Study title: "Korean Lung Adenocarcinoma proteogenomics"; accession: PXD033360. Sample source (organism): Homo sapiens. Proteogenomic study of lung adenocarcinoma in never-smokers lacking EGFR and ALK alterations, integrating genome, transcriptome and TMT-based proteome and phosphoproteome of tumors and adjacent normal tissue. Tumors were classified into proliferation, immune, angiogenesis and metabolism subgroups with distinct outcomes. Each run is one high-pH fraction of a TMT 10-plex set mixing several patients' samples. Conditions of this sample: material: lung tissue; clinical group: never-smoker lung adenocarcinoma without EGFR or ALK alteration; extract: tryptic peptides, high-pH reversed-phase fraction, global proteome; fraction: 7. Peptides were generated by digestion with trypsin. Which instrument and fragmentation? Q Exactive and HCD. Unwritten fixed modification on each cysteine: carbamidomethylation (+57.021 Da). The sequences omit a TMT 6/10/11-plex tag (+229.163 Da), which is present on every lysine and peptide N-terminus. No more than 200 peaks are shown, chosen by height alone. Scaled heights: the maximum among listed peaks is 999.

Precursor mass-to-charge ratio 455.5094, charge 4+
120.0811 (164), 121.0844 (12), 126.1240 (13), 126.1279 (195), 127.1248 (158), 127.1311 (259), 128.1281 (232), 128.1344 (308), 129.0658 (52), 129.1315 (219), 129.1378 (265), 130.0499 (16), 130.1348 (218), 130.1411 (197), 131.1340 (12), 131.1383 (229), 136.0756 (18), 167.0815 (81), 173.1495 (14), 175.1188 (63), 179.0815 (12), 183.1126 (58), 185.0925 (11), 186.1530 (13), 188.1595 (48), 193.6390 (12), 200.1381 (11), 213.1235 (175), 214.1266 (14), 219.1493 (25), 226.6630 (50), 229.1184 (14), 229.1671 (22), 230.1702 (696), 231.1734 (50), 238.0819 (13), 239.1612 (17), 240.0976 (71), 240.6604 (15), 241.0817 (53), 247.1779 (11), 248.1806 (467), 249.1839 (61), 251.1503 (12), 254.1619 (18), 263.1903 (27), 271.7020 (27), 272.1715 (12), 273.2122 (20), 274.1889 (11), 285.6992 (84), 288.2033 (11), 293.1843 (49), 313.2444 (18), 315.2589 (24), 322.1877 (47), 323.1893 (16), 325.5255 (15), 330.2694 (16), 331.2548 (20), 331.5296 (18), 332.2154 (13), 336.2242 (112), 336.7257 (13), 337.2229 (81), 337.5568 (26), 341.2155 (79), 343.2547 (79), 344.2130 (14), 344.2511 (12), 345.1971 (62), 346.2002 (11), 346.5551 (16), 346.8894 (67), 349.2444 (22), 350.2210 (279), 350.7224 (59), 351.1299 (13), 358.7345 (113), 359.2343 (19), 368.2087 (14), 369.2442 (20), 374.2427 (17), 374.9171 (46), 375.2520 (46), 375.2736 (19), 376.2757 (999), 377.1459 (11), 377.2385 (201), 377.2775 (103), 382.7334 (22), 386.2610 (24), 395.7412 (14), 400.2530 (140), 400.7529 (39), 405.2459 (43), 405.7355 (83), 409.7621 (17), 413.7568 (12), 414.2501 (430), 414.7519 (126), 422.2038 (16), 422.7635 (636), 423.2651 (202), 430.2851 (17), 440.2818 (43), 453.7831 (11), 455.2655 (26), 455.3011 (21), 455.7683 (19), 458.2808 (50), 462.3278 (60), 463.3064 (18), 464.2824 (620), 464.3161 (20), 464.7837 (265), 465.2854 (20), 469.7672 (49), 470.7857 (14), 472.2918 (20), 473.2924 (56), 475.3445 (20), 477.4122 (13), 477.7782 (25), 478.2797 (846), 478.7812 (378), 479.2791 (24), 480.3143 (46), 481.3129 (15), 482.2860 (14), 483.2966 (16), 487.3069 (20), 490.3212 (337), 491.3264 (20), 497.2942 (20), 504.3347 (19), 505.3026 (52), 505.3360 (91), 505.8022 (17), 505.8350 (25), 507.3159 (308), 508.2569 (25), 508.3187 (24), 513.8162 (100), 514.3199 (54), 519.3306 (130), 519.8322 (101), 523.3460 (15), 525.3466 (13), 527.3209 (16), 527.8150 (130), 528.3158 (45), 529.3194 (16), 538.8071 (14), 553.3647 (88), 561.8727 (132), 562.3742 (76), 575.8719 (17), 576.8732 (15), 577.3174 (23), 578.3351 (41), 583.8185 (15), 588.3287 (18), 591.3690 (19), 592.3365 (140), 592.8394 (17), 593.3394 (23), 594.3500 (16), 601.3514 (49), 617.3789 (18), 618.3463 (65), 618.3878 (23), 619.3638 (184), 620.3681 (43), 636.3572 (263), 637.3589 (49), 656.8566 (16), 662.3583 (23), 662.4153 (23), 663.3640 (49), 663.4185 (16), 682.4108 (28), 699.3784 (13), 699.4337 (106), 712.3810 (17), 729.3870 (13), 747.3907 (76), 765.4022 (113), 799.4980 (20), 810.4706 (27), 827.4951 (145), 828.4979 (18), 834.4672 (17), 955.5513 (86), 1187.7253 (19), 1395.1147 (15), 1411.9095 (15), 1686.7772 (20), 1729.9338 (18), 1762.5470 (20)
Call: RALEQQVEEMK, probability 99%
Modifications: only the fixed ones | Calculated monoisotopic mass: 1818.0075 Da | Precursor error: +0.5 ppm | Cleavages seen: 9 of 10 | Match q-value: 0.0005 | From protein: Myosin-9 (MYH9, P35579) | Taxon: Homo sapiens | Observed mass: 1818.008 Da
Labelled peaks: 376.2757 (y1) | 507.3159 (y2) | 254.1619 (y2^2) | 636.3572 (y3) | 765.4022 (y4) | 193.6390 (b1^2) | 285.6992 (b3^2) | 699.4337 (b4) | 350.2210 (b4^2) | 827.4951 (b5) | 414.2501 (b5^2) | 955.5513 (b6) | 478.2797 (b6^2) | 527.8150 (b7^2) | 592.3365 (b8^2) | 656.8566 (b9^2) | 618.3463 (y3-H2O) | 747.3907 (y4-H2O) | 440.2818 (b2-NH3) | 553.3647 (b3-NH3) | 682.4108 (b4-NH3) | 341.2155 (b4-H2O^2) | 810.4706 (b5-NH3) | 405.2459 (b5-H2O^2) | 405.7355 (b5-NH3^2) | 469.7672 (b6-NH3^2) | 583.8185 (b8-NH3^2) | 799.4980 (a5) | 229.1184 (int(VE)) | 230.1702 (intact tag) | 126.1240 (reporter ion) | 126.1279 (reporter ion) | 127.1248 (reporter ion) | 127.1311 (reporter ion) | 128.1281 (reporter ion) | 128.1344 (reporter ion) | 129.1315 (reporter ion) | 129.1378 (reporter ion) | 130.1348 (reporter ion) | 130.1411 (reporter ion) | 131.1340 (reporter ion) | 131.1383 (reporter ion) | 231.1734 (intact tag+i) | 350.7224 (b4^2+i) | 377.2775 (y1+i) | 414.7519 (b5^2+i) | 478.7812 (b6^2+i) | 479.2791 (b6^2+2i) | 508.3187 (y2+i) | 528.3158 (b7^2+i) | 592.8394 (b8^2+i) | 593.3394 (b8^2+2i) | 637.3589 (y3+i) | 828.4979 (b5+i)